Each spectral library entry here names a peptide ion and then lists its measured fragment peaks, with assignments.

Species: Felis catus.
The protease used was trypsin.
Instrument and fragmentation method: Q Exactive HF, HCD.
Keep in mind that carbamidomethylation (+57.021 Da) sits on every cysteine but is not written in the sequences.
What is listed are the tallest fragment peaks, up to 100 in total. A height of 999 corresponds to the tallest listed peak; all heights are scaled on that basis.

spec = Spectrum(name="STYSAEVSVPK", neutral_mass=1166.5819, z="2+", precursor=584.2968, ions=[(84.045, 63, "imm. E-H2O"), (84.082, 81, "imm. K-NH3"), (86.097, 166), (87.056, 21), (91.055, 14), (98.061, 57), (100.077, 17), (101.071, 71), (102.056, 99, "imm. E"), (115.087, 14), (116.071, 229), (120.081, 45), (127.087, 14), (129.066, 41), (129.102, 124, "y1-H2O"), (130.087, 40, "y1-NH3"), (131.082, 14, "int(SA-CO)"), (133.044, 38), (136.076, 999, "imm. Y"), (141.102, 43), (143.082, 213), (143.118, 18), (145.098, 50), (145.466, 15), (147.113, 114, "y1"), (155.082, 43), (158.094, 13), (159.077, 36, "int(SA)"), (161.092, 215, "a2"), (169.097, 22), (171.077, 99, "b2-H2O"), (173.092, 52, "int(AE-CO)"), (173.128, 16), (175.119, 74), (181.062, 16), (185.057, 15), (185.092, 61), (189.087, 159, "b2"), (191.085, 15), (200.103, 40), (201.088, 95, "int(AE)"), (201.123, 21, "int(EV-CO)"), (202.082, 153), (213.088, 34), (214.119, 49), (216.098, 45), (217.082, 17), (219.080, 53), (223.107, 74, "int(YS-CO)"), (226.081, 15), (226.119, 42), (226.156, 85, "y2-H2O"), (229.119, 40, "int(EV)"), (230.113, 65), (233.092, 37, "int(YS-H2O)"), (237.124, 65), (240.135, 14), (242.149, 43), (244.166, 592, "y2"), (251.104, 47, "int(YS)"), (254.150, 14), (267.135, 20), (268.093, 13), (268.166, 16), (270.110, 15, "int(SAE-H2O)"), (272.106, 15), (288.119, 67, "int(SAE)"), (298.140, 41), (300.155, 13, "int(AEV)"), (304.128, 14), (306.148, 15), (312.156, 16), (313.115, 52), (318.149, 50), (328.117, 13), (334.141, 81, "b3-H2O"), (343.235, 48, "y3"), (359.194, 16), (369.178, 58), (383.157, 13), (387.185, 45, "int(SAEV)"), (421.174, 21, "b4-H2O"), (430.266, 54, "y4"), (451.183, 22, "int(YSAE)"), (456.207, 101), (468.247, 14), (472.219, 17), (474.214, 46), (529.335, 55, "y5"), (555.279, 40), (563.265, 21), (619.272, 23), (658.377, 24, "y6"), (678.285, 41), (729.413, 43, "y7"), (791.380, 19), (816.443, 76, "y8"), (951.395, 14), (952.387, 17), (979.512, 42, "y9")])
Estimated probability: 99%

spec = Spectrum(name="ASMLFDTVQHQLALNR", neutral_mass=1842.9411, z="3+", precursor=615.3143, ions=[(129.102, 356), (130.066, 77), (130.087, 80), (131.082, 75, "a2"), (136.076, 53), (137.124, 37), (143.083, 82), (147.113, 77), (155.082, 60), (157.134, 828), (158.093, 67, "y1-NH3"), (159.077, 293, "b2"), (159.092, 90), (169.098, 83), (171.077, 51), (172.115, 39), (173.129, 97), (175.119, 667, "y1"), (175.133, 46), (183.114, 42), (183.150, 54), (185.129, 708), (189.089, 239), (191.085, 68), (194.776, 42), (199.072, 86), (199.181, 90), (201.125, 143), (208.131, 43), (208.149, 367), (211.145, 46), (217.081, 429), (217.137, 419), (219.080, 56), (227.177, 47), (228.137, 59), (233.166, 96), (243.137, 63), (245.132, 98), (249.100, 60), (254.149, 128), (255.113, 38), (261.163, 57), (263.103, 96), (266.126, 51), (270.109, 83), (271.178, 69), (272.106, 423, "b3-H2O"), (272.163, 80), (273.279, 37), (288.203, 73), (289.164, 83, "y2"), (290.119, 77, "b3"), (295.886, 43), (298.144, 43), (300.174, 48), (303.371, 46), (312.156, 87), (330.169, 193), (334.196, 74), (346.143, 171, "int(FDT-H2O)"), (364.153, 204, "int(FDT)"), (383.195, 96), (401.202, 151), (402.247, 76, "y3"), (426.246, 215, "y7++"), (429.211, 58), (473.284, 270, "y4"), (474.284, 581), (481.271, 79), (481.765, 63, "y8-NH3++"), (506.274, 160), (511.262, 51), (585.327, 49), (586.373, 301, "y5"), (590.330, 65, "y10++"), (603.326, 620), (647.847, 79, "y11++"), (672.369, 46), (714.429, 432, "y6"), (716.412, 813), (721.384, 203, "y12++"), (725.380, 64), (778.428, 65), (789.461, 56), (829.494, 725), (851.482, 512, "y7"), (958.539, 231), (959.559, 65), (962.505, 57, "y8-NH3"), (979.547, 414, "y8"), (1045.570, 999), (1078.613, 52, "y9"), (1116.611, 355), (1294.683, 55, "y11")])
Estimated probability: 90%

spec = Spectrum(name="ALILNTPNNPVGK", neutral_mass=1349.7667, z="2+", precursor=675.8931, ions=[(101.071, 116), (102.055, 449), (104.053, 105), (120.081, 285), (129.066, 91), (129.102, 999, "y1-H2O"), (130.087, 269, "y1-NH3"), (136.076, 390), (147.113, 707, "y1"), (157.134, 521, "a2"), (159.092, 106), (169.134, 49), (171.076, 89), (171.113, 189), (173.129, 259), (175.119, 224), (183.113, 623), (183.150, 159), (185.129, 802, "b2"), (185.165, 98), (189.087, 229), (197.128, 147), (199.072, 162), (199.181, 323), (201.123, 311), (204.134, 329, "y2"), (208.270, 144), (211.144, 119), (212.104, 46), (215.139, 251), (216.098, 110), (217.082, 638), (217.137, 654), (225.123, 122), (226.119, 169), (227.175, 223), (228.133, 157), (242.150, 84), (244.130, 112), (245.132, 788), (246.091, 285), (246.131, 46), (246.156, 144), (249.160, 233), (253.191, 121), (254.152, 53, "int(PVG)"), (258.110, 53), (258.145, 54), (261.156, 359), (283.140, 264), (284.161, 51), (285.158, 190), (294.181, 356), (297.126, 134), (298.212, 395, "b3"), (301.152, 184), (311.173, 49, "int(NPV)"), (312.156, 707), (312.194, 45), (316.151, 93), (317.220, 206), (318.177, 765), (326.145, 111, "int(PNN)"), (330.167, 366), (358.174, 65), (358.218, 111), (359.176, 281), (386.164, 52), (393.250, 235), (400.259, 372, "y4"), (414.235, 55), (415.238, 94), (431.262, 622), (440.211, 89), (486.232, 53), (496.215, 96), (514.299, 111, "y5"), (544.351, 51), (590.277, 49), (606.364, 192), (607.363, 212), (631.373, 124, "y12-H2O++"), (658.359, 113), (703.371, 89), (708.371, 98, "y7-NH3"), (722.391, 133), (725.396, 467, "y7"), (730.449, 87), (778.408, 169), (779.412, 358), (826.442, 128, "y8"), (831.310, 100), (850.449, 124), (906.479, 204), (907.465, 438), (940.487, 211, "y9"), (1013.449, 89), (1020.551, 100), (1035.479, 115), (1053.570, 177, "y10")])
Estimated probability: 99%